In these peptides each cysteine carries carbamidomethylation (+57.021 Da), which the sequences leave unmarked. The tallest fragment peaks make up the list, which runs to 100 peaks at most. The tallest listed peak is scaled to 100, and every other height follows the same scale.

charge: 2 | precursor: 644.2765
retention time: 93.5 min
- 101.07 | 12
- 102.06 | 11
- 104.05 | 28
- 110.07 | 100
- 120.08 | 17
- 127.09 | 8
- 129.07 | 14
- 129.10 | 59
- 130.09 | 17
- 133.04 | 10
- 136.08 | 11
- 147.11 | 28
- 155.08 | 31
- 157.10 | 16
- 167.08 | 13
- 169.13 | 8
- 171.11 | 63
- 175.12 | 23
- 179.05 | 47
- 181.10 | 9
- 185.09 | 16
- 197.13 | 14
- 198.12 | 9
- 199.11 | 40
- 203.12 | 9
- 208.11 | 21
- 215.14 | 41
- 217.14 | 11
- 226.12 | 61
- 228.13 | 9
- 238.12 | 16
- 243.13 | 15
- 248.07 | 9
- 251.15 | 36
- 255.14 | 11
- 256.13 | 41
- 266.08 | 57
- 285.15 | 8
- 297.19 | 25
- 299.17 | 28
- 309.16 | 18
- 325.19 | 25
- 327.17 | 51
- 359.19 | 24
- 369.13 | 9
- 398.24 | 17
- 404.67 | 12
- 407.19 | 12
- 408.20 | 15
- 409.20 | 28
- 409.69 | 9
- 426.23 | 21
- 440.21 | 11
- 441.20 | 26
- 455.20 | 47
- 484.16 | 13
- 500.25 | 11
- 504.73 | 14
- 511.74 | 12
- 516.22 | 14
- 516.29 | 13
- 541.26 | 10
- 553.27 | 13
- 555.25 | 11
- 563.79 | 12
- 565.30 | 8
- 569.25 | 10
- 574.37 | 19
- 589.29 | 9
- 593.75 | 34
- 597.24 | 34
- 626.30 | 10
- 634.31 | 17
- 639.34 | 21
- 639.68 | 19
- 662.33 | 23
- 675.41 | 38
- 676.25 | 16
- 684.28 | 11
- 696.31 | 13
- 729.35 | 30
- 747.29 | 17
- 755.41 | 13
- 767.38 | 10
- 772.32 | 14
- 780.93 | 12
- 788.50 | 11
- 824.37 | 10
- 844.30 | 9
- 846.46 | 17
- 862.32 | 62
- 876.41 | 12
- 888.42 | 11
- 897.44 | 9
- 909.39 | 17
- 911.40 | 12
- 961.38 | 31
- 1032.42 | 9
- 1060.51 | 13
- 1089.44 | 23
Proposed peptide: TPGAVN[+0.9840]ACHLSC
Probability correct: 99%
Mods: deamidation on N6 | Molecular formula: C51H82N16O19S2 | Calculated mass: 1286.5384 Da | Precursor error: +0.1 ppm | Share of listed intensity explained: 47% | Species: Homo sapiens | Precursor neutral mass: 1286.538 Da | Residues whose order the peaks leave open: none
Peak labels:
* 110.07 = imm H
* 171.11 = a2
* 862.32 = y7
* 226.12 = int(PGA)
* 266.08 = y2
* 327.17 = b4
* 179.05 = y1
* 455.20 = b9++
* 256.13 = b3
* 199.11 = b2
* 593.75 = y11++
* 961.38 = y8
* 299.17 = a4
* 325.19 = int(PGAV)
* 1089.44 = y10
* 426.23 = b5
* 309.16 = b4-H2O
* 747.29 = y6
* 909.39 = b9
* 398.24 = a5
* 238.12 = b3-H2O
* 676.25 = y5
* 516.22 = y4
* 772.32 = b8
* 484.16 = int(N[+0.9840]ACH)
* 511.74 = b10++
* 440.21 = int(PGAVN[+0.9840])
* 555.25 = b11++
* 541.26 = b6
* 133.04 = imm C(cam)
* 228.13 = a3
* 181.10 = b2-H2O
* 369.13 = int(ACH)
* 844.30 = y7-H2O
* 248.07 = y2-H2O
* 1032.42 = y9

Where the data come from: The biological material was derived from Homo sapiens. Sample details: material: peripheral blood mononuclear cell nuclear extract; treatment: none (nuclear proteome); extract: nuclear extract, FASP digest; method: label-free, SAX fractionation; fraction: SAX pH 11. Fragmented using HCD.